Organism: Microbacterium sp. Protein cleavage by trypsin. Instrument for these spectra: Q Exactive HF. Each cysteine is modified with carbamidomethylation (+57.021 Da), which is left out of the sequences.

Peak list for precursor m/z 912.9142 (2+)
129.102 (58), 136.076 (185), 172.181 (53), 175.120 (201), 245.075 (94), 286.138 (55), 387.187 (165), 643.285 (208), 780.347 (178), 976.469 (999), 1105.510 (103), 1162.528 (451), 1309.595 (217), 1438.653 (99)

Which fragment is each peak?
y1 at 175.120, y5 at 643.285, y6 at 780.347, y8 at 976.469, y9 at 1105.510, y10 at 1162.528, y11 at 1309.595, y12 at 1438.653, b4 at 387.187, internal DE at 245.075, internal GLD at 286.138, Y immonium at 136.076

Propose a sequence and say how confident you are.
#1 TGLDEFGEPVHSSMYR | 0.99

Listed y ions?
y1, y5, y6, y8, y9, y10, y11 and y12.

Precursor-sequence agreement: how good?
The deviation from the calculated m/z of 912.9147 is -0.5 ppm.

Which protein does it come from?
Trimethylamine monooxygenase (PWF71_00465, A0AAJ5VBF2, Microbacterium maritypicum), residues 55 to 70 (other genes whose proteins hold it: 2).

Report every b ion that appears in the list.
b4.